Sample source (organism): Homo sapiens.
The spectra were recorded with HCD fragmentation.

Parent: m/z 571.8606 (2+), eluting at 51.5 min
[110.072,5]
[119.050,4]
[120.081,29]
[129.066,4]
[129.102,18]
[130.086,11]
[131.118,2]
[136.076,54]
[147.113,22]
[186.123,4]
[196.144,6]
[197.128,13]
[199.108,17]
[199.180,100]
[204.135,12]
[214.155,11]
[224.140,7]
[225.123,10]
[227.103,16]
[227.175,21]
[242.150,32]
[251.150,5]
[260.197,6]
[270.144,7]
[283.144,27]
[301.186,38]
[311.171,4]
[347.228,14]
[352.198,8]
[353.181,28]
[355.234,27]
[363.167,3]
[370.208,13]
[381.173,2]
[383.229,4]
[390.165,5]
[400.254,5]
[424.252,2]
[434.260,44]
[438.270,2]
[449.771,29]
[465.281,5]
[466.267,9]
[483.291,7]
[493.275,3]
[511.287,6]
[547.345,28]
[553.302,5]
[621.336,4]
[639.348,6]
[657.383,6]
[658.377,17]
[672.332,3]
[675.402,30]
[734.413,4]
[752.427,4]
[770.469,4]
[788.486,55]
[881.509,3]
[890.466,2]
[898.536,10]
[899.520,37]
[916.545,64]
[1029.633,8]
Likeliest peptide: LIQLQISSIK
Assignment confidence: high
PTMs: none; Mass error: -0.4 ppm; Explained intensity: 61%; Backbone bonds with an ion: 9 of 9; Protein match: Omega-amidase NIT2 (NIT2, Q9NQR4); Organism: Homo sapiens; Measured neutral mass: 1141.707 Da
Ions assigned: y1-H2O at 129.102 | y1-NH3 at 130.086 | y1 at 147.113 | a2 at 199.180 | int. IQ-CO at 214.155 | b2 at 227.175 | int. IQ at 242.150 | y2 at 260.197 | y3 at 347.228 | b3 at 355.234 | int. QLQ at 370.208 | y4 at 434.260 | y8-H2O++ at 449.771 | int. IQLQ at 483.291 | y5 at 547.345 | y6-NH3 at 658.377 | y6 at 675.402 | y7-H2O at 770.469 | y7 at 788.486 | y8-H2O at 898.536 | y8-NH3 at 899.520 | y8 at 916.545 | y9 at 1029.633